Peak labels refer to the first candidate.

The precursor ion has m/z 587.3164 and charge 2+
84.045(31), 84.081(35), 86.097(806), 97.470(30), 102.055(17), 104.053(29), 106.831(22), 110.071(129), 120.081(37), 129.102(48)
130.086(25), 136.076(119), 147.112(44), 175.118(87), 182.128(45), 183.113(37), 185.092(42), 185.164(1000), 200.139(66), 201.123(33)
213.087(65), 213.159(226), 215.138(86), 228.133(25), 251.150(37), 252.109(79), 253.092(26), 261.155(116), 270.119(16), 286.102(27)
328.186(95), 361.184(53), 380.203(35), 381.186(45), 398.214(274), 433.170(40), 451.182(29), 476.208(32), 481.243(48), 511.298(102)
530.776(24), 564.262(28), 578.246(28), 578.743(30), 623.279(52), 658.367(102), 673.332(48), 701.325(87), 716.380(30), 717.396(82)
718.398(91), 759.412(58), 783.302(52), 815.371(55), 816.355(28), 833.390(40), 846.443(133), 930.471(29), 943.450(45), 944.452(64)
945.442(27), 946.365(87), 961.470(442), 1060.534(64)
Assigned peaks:
ion	m/z
y1+	147.11
y2+	261.16
y3+	398.21
y4+	511.30
y5+	658.37
y6+	759.41
y7+	846.44
y8+	961.47
y8++	481.24
y9+	1060.53
y9++	530.78
b2+	213.16
b3+	328.19
y1-H2O+	129.10
y1-NH3+	130.09
y3-H2O+	380.20
y3-NH3+	381.19
y8-NH3+	944.45
a2+	185.16
int(LH)	251.15
int(HN)	252.11
int(N[+0.9840]STF)	451.18
imm. K-NH3	84.08
imm. L/I	86.10
imm. H	110.07
imm. F	120.08
Call: LVN[+0.9840]STFLHNK 0.99
Modifications: deamidation on N3
Monoisotopic mass: 1172.6190 Da
Share of listed intensity explained: 70%
Backbone bonds with an ion: 9 of 9
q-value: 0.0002
From protein: Synaptic vesicle glycoprotein 2A (Sv2a, Q9JIS5)
Location: 571-580
Protein's organism: Mus musculus

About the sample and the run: The sample originates from Mus musculus. Protease: trypsin. Tandem mass spectra were obtained on Q Exactive Plus by means of HCD fragmentation.